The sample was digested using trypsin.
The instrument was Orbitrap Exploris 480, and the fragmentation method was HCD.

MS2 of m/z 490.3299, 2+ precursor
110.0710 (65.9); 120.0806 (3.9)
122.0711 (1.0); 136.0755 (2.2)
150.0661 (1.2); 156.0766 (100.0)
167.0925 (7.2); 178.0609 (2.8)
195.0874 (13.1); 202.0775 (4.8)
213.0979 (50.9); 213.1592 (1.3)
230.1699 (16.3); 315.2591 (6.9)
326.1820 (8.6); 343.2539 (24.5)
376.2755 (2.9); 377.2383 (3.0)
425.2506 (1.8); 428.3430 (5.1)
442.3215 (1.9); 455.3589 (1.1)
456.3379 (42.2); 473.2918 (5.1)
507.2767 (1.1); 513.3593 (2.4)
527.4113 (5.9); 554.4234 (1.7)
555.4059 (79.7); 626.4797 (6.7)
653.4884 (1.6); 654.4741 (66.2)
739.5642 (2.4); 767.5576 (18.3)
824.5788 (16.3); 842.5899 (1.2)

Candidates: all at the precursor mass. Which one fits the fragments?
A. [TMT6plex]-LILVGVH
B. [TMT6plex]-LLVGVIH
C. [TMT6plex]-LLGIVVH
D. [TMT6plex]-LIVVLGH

D, sequence [TMT6plex]-LIVVLGH. Totals of matched b and y ions: 4 for A, 6 for B, 5 for C and 10 for D.

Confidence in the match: 0.99
What each peak is:
- Imm-H, 110.0710
- y1, 156.0766
- y2-H2O, 195.0874
- y2, 213.0979
- internal IV, 213.1592
- intact tag, 230.1699
- a1, 315.2591
- y3, 326.1820
- b1, 343.2539
- y4, 425.2506
- a2, 428.3430
- b2, 456.3379
- a3, 527.4113
- b3, 555.4059
- a4, 626.4797
- b4, 654.4741
- a5, 739.5642
- b5, 767.5576
- b6, 824.5788